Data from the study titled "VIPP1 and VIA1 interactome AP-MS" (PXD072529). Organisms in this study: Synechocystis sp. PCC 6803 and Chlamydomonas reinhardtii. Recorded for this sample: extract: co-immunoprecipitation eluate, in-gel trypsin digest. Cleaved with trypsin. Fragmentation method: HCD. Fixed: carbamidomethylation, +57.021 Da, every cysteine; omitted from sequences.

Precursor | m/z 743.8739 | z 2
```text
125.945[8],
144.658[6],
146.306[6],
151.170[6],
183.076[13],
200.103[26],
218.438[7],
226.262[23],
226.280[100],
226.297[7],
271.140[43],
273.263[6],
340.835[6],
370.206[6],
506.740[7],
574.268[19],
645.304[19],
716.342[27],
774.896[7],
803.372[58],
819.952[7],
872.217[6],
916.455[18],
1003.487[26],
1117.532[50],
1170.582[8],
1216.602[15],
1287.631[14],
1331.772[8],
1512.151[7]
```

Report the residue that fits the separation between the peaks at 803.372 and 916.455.
The peaks are 113.083 apart, matching leucine or isoleucine (L/I) with residue mass 113.084.

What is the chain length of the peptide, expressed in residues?
Peptide length = 18 residues.

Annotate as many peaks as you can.
574.268 y8 | 645.304 y9 +A | 716.342 y10 +A | 803.372 y11 +S | 916.455 y12 +L | 1003.487 y13 +S | 1117.532 y14 +N | 1216.602 y15 +V | 1287.631 y16 +A | 200.103 b2 +AQ | 271.140 b3 +A | 370.206 b4 +V | 183.076 b2-NH3

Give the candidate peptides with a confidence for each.
AQAVNSLSAAGGGGGGGR
ID confidence: near certain, 99%
Other contenders: -

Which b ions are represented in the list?
b2, b3 and b4.

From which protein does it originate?
Replication protein A subunit (CHLRE_17g718850v5, A0A2K3CQ68, Chlamydomonas reinhardtii), residues 542 to 559.